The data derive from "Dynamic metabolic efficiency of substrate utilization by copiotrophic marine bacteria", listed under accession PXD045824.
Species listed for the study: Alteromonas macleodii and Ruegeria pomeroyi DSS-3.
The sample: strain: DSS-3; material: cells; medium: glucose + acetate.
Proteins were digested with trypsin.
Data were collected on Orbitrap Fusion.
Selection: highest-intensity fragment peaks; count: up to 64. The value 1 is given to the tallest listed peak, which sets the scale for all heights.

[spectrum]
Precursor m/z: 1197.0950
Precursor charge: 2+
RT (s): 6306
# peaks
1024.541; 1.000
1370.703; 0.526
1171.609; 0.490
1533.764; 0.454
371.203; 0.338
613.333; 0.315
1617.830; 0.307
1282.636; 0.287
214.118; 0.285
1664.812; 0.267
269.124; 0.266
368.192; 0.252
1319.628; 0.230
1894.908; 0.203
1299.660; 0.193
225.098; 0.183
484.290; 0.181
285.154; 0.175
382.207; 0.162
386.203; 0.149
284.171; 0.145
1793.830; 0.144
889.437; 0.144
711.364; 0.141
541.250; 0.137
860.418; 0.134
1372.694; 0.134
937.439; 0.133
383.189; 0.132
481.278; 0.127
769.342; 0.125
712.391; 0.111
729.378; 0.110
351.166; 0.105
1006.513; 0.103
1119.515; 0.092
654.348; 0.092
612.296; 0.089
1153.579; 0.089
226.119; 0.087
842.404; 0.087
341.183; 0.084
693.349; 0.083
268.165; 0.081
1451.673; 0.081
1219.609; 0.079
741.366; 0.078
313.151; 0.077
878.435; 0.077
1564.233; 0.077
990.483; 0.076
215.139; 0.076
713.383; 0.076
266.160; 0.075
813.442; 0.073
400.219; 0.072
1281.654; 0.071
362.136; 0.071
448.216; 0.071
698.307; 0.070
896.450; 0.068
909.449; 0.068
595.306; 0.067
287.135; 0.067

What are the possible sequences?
{"VNATLTEMYAQFPNTVEISHK": "99%"}

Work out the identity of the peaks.
y2 284.171
y3 371.203
y4 484.290
y5 613.333
y6 712.391
y7 813.442
y9 1024.541
y10 1171.609
y11 1299.660
y12 1370.703
y13 1533.764
y14 1664.812
y15 1793.830
y16 1894.908
b2 214.118
b3 285.154
b4 386.203
b7 729.378
b8 860.418
y2-H2O 266.160
y9-H2O 1006.513
y10-H2O 1153.579
y11-H2O 1281.654
y11-NH3 1282.636
b4-H2O 368.192
b5-H2O 481.278
b7-H2O 711.364
b8-H2O 842.404
internal TL 215.139
internal SH 225.098
internal NAT-H2O 269.124
internal NAT 287.135
internal PNT 313.151
internal TEM 362.136
internal NATL 400.219
internal PNTVEI 654.348